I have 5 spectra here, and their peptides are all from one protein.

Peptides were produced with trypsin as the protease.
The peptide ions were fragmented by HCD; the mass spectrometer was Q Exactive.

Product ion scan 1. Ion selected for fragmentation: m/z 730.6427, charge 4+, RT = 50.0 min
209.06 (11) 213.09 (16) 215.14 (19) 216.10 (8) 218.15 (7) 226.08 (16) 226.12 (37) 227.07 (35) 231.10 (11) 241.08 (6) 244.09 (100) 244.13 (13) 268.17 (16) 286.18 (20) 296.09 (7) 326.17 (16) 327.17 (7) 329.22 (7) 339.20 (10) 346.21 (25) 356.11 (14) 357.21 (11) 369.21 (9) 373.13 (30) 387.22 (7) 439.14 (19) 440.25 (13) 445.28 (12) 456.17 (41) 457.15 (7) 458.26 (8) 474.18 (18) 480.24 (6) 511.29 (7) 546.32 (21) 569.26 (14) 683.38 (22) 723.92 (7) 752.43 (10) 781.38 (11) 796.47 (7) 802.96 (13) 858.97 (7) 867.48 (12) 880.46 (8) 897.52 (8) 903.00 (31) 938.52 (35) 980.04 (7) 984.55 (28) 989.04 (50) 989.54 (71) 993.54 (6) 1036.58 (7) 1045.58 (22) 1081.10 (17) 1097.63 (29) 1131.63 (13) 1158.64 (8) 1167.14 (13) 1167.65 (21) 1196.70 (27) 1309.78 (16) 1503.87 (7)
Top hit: DQETIATALTAAETGHLVLSTLHTVGAAK (prob. 99%)
Peak labels: 213.09 [internal ET-H2O], 215.14 [internal TI], 216.10 [a2+], 218.15 [y2+], 226.08 [b2-H2O+], 226.12 [internal ATA-H2O], 227.07 [b2-NH3+], 231.10 [internal ET], 244.09 [b2+], 244.13 [internal ATA], 268.17 [internal TIA-H2O], 286.18 [internal TIA], 346.21 [y4+], 356.11 [b3-NH3+], 357.21 [internal IATA], 373.13 [b3+], 387.22 [internal TIAT], 445.28 [y5+], 456.17 [b4-H2O+], 457.15 [b4-NH3+], 474.18 [b4+], 546.32 [y6+], 569.26 [b5-H2O+], 683.38 [y7+], 723.92 [y14++], 752.43 [y15++], 796.47 [y8+], 802.96 [y16++], 858.97 [y17-NH3++], 867.48 [y17++], 897.52 [y9+], 903.00 [y18++], 938.52 [y19++], 980.04 [y20-H2O++], 984.55 [y10+], 989.04 [y20++], 989.54 [y20++ isotope], 1036.58 [y21-H2O++], 1045.58 [y21++], 1081.10 [y22++], 1097.63 [y11+], 1131.63 [y23++], 1167.14 [y24++], 1167.65 [y24++ isotope], 1196.70 [y12+], 1309.78 [y13+], 1503.87 [y15+]

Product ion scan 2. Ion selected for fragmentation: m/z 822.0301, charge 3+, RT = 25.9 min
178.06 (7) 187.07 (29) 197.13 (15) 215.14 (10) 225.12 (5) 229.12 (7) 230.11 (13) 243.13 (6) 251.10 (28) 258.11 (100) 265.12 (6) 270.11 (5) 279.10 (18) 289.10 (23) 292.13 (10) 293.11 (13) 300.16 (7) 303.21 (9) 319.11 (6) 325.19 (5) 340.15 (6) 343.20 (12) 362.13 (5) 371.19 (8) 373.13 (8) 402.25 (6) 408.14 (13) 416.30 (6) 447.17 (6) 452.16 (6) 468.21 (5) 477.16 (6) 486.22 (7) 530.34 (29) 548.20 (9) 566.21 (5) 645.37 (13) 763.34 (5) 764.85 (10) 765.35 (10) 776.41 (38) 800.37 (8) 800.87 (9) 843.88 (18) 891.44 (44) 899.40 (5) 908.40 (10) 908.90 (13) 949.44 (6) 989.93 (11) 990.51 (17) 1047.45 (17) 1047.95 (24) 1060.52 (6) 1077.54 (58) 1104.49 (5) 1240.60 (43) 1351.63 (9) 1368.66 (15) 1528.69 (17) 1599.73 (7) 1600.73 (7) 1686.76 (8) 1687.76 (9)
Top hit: AGEIDYESAC(cam)QYSVDMDNLRK (prob. 99%)
Peak labels: 187.07 [internal GE], 215.14 [internal EI-CO], 225.12 [internal EI-H2O], 229.12 [internal ID], 230.11 [a3+], 243.13 [internal EI], 251.10 [internal YS], 258.11 [b3+], 265.12 [internal YE-CO], 279.10 [internal DY], 289.10 [internal C(cam)Q], 292.13 [internal QY], 293.11 [internal YE], 300.16 [internal GEI], 303.21 [y2+], 319.11 [internal SAC(cam)], 343.20 [a4+], 371.19 [b4+], 408.14 [internal DYE], 416.30 [y3+], 447.17 [internal SAC(cam)Q], 452.16 [internal C(cam)QY], 468.21 [b5-H2O+], 486.22 [b5+], 530.34 [y4+], 645.37 [y5+], 764.85 [y12++], 765.35 [y12++ isotope], 776.41 [y6+], 800.37 [y13++], 800.87 [y13++ isotope], 843.88 [y14++], 891.44 [y7+], 899.40 [y15-H2O++], 908.40 [y15++], 908.90 [y15++ isotope], 989.93 [y16++], 990.51 [y8+], 1047.45 [y17++], 1047.95 [y17++ isotope], 1077.54 [y9+], 1240.60 [y10+], 1351.63 [y11-NH3+], 1368.66 [y11+], 1528.69 [y12+], 1599.73 [y13+], 1600.73 [y13+ isotope], 1686.76 [y14+], 1687.76 [y14+ isotope]

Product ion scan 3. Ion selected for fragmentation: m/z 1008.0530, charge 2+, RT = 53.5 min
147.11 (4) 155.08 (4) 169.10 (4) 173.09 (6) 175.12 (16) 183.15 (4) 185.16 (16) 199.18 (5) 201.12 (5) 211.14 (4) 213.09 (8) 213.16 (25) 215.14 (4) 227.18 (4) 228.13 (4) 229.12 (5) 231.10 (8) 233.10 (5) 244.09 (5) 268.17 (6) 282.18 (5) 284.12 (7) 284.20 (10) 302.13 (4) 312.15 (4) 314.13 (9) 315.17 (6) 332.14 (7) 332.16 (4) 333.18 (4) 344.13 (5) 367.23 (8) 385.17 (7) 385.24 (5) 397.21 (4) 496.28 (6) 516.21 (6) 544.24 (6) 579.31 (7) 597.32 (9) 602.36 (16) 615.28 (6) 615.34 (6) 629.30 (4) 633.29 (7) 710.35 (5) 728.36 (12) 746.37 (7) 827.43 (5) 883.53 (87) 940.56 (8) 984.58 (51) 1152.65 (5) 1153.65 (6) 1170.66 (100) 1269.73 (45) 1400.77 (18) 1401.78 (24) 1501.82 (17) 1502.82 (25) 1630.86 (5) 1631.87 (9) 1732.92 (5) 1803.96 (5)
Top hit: VLATETMVWTPAISNLIR (prob. 99%)
Peak labels: 155.08 [internal AT-H2O], 169.10 [internal PA], 173.09 [internal AT], 175.12 [y1+], 185.16 [a2+], 199.18 [internal LI-CO], 201.12 [internal IS], 213.09 [internal TE-H2O], 213.16 [b2+], 227.18 [internal LI], 228.13 [internal NL], 231.10 [internal TE], 233.10 [internal TM], 282.18 [internal PAI], 284.12 [internal ATE-H2O], 284.20 [b3+], 302.13 [internal ATE], 314.13 [internal TET-H2O], 315.17 [internal ISN], 332.14 [internal TET], 332.16 [internal TMV], 367.23 [b4-H2O+], 385.24 [b4+], 496.28 [b5-H2O+], 597.32 [b6-H2O+], 602.36 [y5+], 615.34 [b6+], 728.36 [b7-H2O+], 746.37 [b7+], 827.43 [b8-H2O+], 883.53 [y8+], 984.58 [y9+], 1152.65 [y10-H2O+], 1153.65 [y10-H2O+ isotope], 1170.66 [y10+], 1269.73 [y11+], 1400.77 [y12+], 1401.78 [y12+ isotope], 1501.82 [y13+], 1502.82 [y13+ isotope], 1630.86 [y14+], 1631.87 [y14+ isotope]

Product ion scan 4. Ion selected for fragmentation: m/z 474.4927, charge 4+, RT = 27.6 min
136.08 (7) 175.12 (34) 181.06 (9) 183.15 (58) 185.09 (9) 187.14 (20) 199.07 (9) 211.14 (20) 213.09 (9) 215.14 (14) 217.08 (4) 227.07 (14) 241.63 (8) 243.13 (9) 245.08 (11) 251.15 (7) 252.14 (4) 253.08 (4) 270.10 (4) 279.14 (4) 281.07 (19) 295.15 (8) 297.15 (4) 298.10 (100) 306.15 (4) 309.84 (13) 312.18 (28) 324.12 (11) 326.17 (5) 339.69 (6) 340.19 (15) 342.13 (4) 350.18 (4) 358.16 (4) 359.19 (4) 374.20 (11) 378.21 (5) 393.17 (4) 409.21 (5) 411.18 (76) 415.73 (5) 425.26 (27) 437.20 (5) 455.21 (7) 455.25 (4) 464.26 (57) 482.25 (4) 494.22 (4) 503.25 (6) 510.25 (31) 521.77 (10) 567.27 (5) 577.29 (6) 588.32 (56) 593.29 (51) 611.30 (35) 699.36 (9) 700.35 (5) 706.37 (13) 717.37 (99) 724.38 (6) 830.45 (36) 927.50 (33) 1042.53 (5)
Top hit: C(cam)HIVTIEDPIEYLHR (prob. 99%)
Peak labels: 136.08 [Imm-Y], 175.12 [y1+], 183.15 [internal PI-CO], 185.09 [internal DP-CO], 187.14 [internal TI-CO], 211.14 [internal PI], 213.09 [internal DP], 215.14 [internal TI], 217.08 [internal ED-CO], 227.07 [internal ED-H2O], 243.13 [internal IE], 245.08 [internal ED], 251.15 [internal HI], 270.10 [a2+], 295.15 [y2-NH3+], 297.15 [b5-H2O++], 298.10 [b2+], 306.15 [b5++], 309.84 [y7+++], 312.18 [y2+], 324.12 [internal EDP-H2O], 326.17 [internal DPI], 340.19 [internal PIE], 342.13 [internal EDP], 350.18 [y5-H2O++], 358.16 [internal IED], 359.19 [y5++], 393.17 [b3-H2O+], 411.18 [b3+], 415.73 [y6++], 425.26 [y3+], 455.21 [internal IEDP], 455.25 [y7-H2O++], 464.26 [y7++], 482.25 [a4+], 503.25 [internal PIEY], 510.25 [b4+], 521.77 [y8++], 577.29 [y9-H2O++], 588.32 [y4+], 593.29 [b5-H2O+], 611.30 [b5+], 699.36 [y5-H2O+], 706.37 [b6-H2O+], 717.37 [y5+], 724.38 [b6+], 830.45 [y6+], 927.50 [y7+], 1042.53 [y8+]

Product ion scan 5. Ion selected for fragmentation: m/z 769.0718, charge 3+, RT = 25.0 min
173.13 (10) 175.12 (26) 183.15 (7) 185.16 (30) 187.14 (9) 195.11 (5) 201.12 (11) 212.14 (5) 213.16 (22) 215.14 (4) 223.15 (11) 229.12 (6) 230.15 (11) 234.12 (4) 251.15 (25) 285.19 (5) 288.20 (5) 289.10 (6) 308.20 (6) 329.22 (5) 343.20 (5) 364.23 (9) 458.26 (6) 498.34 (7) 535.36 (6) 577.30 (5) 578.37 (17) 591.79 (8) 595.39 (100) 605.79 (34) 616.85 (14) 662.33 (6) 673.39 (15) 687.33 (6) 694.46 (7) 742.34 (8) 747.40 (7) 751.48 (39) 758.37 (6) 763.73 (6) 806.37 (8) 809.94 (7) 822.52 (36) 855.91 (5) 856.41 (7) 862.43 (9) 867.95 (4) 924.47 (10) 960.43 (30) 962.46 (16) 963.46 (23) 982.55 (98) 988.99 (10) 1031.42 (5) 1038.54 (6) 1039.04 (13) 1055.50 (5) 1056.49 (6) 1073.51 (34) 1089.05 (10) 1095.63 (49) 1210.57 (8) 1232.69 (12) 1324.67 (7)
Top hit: KTVENDASDLHIC(cam)AGVPPIIR (prob. 99%)
Peak labels: 173.13 [internal TV-CO], 175.12 [y1+], 195.11 [internal PP], 201.12 [internal TV], 212.14 [b2-H2O+], 223.15 [internal LH-CO], 229.12 [internal VE], 230.15 [b2+], 251.15 [internal LH], 288.20 [y2+], 289.10 [internal C(cam)AG], 308.20 [internal PPI], 329.22 [b3+], 364.23 [internal LHI], 458.26 [b4+], 498.34 [y4+], 578.37 [y5-NH3+], 595.39 [y5+], 605.79 [b11++], 616.85 [y11++], 662.33 [b12++], 673.39 [y12++], 687.33 [b6+], 694.46 [y6+], 742.34 [b13++], 751.48 [y7+], 758.37 [b7+], 806.37 [b15++], 809.94 [y15++], 822.52 [y8+], 855.91 [b16++], 856.41 [b16++ isotope], 924.47 [y17++], 960.43 [b9+], 982.55 [y9+], 988.99 [y18++], 1055.50 [b10-H2O+], 1056.49 [b10-NH3+], 1073.51 [b10+], 1089.05 [y20++], 1095.63 [y10+], 1210.57 [b11+], 1232.69 [y11+]

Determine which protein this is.
Twitching motility protein (Cthe_1106, A3DEF9, Acetivibrio thermocellus).

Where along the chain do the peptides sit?
KTVENDASDLHICAGVPPIIR (9-29), CHIVTIEDPIEYLHR (153-167), DQETIATALTAAETGHLVLSTLHTVGAAK (207-235), VLATETMVWTPAISNLIR (278-295), AGEIDYESACQYSVDMDNLRK (327-347).

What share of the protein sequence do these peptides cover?
They cover 104 of 351 residues (30%).